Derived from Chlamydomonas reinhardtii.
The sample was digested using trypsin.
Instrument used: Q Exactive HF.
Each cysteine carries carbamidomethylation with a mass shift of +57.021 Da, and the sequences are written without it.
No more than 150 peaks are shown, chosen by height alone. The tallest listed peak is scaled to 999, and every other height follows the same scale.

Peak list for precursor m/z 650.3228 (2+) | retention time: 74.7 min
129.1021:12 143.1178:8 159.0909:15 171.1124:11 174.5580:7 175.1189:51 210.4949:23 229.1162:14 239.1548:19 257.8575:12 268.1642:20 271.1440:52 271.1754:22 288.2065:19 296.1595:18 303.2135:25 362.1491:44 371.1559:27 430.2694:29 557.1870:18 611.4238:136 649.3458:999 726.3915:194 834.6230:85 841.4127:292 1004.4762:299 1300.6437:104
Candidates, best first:
#1 [Gln->pyro-Glu]-QAIYDFFEKR [almost certain, 99%]
Modifications: cyclisation to pyroglutamate on the N-terminus
Theoretical neutral mass: 1298.6295 Da
Error: +1.2 ppm
Matched intensity: 35%
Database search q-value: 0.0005
Protein match: phenylalanine--tRNA ligase (CHLRE_02g079600v5, A0A2K3E0H7)
Species: Chlamydomonas reinhardtii
Observed mass: 1298.631 Da
Stretches of unproven order: Q1-I3, F6-E8
Annotation:
  175.1189 y1
  303.2135 y2
  726.3915 y5
  841.4127 y6
  1004.4762 y7
  296.1595 b3
  268.1642 a3